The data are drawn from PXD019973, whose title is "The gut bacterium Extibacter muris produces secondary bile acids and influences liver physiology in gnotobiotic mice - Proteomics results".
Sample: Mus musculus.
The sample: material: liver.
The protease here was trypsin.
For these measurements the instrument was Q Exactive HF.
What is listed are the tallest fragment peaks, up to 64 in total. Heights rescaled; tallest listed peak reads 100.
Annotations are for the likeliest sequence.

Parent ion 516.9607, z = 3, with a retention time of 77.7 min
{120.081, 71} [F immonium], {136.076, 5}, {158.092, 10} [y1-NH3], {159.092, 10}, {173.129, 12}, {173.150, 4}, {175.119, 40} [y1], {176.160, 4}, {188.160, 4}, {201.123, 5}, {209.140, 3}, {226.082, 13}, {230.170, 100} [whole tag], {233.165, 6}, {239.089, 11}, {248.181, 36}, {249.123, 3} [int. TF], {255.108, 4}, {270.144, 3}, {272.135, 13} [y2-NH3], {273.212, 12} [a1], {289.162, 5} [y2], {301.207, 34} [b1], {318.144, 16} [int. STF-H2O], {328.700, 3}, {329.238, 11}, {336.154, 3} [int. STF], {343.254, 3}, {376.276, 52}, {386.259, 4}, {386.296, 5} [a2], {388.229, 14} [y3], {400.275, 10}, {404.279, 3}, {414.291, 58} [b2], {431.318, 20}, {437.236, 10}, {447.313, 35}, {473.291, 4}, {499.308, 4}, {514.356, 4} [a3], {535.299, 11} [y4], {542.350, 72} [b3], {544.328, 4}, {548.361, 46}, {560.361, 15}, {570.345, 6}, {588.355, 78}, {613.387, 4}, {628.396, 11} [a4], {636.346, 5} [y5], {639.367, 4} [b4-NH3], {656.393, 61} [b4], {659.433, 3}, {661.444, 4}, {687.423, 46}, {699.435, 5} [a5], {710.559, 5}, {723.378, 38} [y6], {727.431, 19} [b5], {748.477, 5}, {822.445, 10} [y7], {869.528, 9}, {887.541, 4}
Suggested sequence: [+229.1629]-ALQNAVSTFVNR
Match confidence: 0.99
Not ruled out: none in contention
Modified residues: a TMT 6/10/11-plex tag on the N-terminus
Elemental formula: C65[13C]4H114N19[15N]O20
Error: -1.3 ppm
Backbone bonds with an ion: 11 of 11
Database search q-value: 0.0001
Source protein: Hepatocyte growth factor-regulated tyrosine kinase substrate (Hgs, Q99LI8)
Position in protein: 409-420
Neutral mass: 1547.860 Da